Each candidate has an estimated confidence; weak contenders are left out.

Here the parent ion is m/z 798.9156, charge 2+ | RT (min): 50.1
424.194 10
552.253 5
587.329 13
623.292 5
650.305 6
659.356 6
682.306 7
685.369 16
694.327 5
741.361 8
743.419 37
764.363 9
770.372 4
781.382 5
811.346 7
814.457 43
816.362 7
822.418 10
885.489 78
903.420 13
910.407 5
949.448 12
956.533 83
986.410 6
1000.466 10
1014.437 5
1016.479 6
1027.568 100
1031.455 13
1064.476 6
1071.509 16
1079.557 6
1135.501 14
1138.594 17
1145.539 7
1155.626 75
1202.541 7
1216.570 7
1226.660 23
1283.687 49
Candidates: {"GAGGAGAQAAAAGVGAQGVR": "90%"}
PTMs: none
Formula: C64H109N25O23
Calculated monoisotopic mass: 1595.8128 Da
Matched intensity: 71%
Backbone bonds with an ion: 9 of 19
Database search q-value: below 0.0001
Protein: 26S proteasome non-ATPase regulatory subunit,putative (BN1205_049350, B9Q0T7)
Position in protein: 278-297
Residues the ladder does not order: G1-A5, G13-V14, G15-R20
Fragment assignments: 587.329 (y6), 743.419 (y8 +GV), 814.457 (y9 +A), 885.489 (y10 +A), 956.533 (y11 +A), 1027.568 (y12 +A), 1155.626 (y13 +Q), 1226.660 (y14 +A), 1283.687 (y15 +G), 1138.594 (y13-NH3), 424.194 (b7-H2O), 552.253 (b8-H2O), 623.292 (b9-H2O), 694.327 (b10-H2O)

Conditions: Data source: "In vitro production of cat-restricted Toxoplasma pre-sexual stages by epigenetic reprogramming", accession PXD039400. Species listed for the study: Homo sapiens and Toxoplasma gondii RH. Experimental condition: strain: RH AP2XII-1 mAID / AP2XI-2 mAID; material: infected human foreskin fibroblast cells; genotype: AP2XII-1 and AP2XI-2 conditional double knockdown (auxin-inducible degron); treatment: indole-3-acetic acid (AP2 depletion); time: 48 h; medium: DMEM with 10% fetal bovine serum. The proteins were cleaved with trypsin. Spectra were acquired on Q Exactive HF.